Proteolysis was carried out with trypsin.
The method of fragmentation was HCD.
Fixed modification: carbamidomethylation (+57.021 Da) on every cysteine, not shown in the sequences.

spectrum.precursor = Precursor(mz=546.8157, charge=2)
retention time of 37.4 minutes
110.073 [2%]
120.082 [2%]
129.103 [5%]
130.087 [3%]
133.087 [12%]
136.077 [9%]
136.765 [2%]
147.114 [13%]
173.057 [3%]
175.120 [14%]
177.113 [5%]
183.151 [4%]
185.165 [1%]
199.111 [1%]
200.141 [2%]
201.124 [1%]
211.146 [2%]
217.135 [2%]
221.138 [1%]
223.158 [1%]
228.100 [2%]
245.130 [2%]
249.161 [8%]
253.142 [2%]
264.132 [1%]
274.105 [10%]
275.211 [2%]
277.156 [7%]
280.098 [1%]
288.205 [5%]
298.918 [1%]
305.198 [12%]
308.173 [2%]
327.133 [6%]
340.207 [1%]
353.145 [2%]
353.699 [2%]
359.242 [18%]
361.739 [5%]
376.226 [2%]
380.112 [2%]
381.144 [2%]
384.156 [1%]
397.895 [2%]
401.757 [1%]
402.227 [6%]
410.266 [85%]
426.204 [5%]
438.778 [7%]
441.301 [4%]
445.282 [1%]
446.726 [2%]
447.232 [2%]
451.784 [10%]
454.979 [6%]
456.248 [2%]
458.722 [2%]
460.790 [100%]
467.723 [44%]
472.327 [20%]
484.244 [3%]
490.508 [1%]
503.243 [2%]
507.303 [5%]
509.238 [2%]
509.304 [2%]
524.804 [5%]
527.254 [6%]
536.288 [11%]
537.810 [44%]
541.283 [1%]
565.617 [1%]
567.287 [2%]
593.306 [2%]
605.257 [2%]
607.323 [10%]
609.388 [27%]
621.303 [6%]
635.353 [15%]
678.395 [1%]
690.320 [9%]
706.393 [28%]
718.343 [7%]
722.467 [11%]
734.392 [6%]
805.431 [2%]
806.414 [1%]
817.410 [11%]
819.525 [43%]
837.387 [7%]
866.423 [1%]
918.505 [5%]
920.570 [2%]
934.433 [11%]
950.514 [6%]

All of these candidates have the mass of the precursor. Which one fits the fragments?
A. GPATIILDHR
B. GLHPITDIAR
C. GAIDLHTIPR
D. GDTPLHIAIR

Candidate D, GDTPLHIAIR. Tally of matched b and y ions: 2 for A, 5 for B, 3 for C and 19 for D.

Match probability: 99%
Fragment annotation: 110.073 is imm(H); 173.057 is b2; 175.120 is y1; 183.151 is int(PL-CO); 211.146 is int(PL); 274.105 is b3; 288.205 is y2; 305.198 is y5²⁺; 353.145 is b4-H2O; 359.242 is y3; 361.739 is y6²⁺; 401.757 is y7-NH3²⁺; 410.266 is y7²⁺; 451.784 is y8-H2O²⁺; 456.248 is a5; 460.790 is y8²⁺; 472.327 is y4; 484.244 is b5; 509.304 is y9-H2O²⁺; 537.810 is parent-H2O²⁺; 593.306 is a6; 609.388 is y5; 621.303 is b6; 706.393 is a7; 722.467 is y6; 734.392 is b7; 805.431 is b8; 819.525 is y7; 918.505 is b9; 920.570 is y8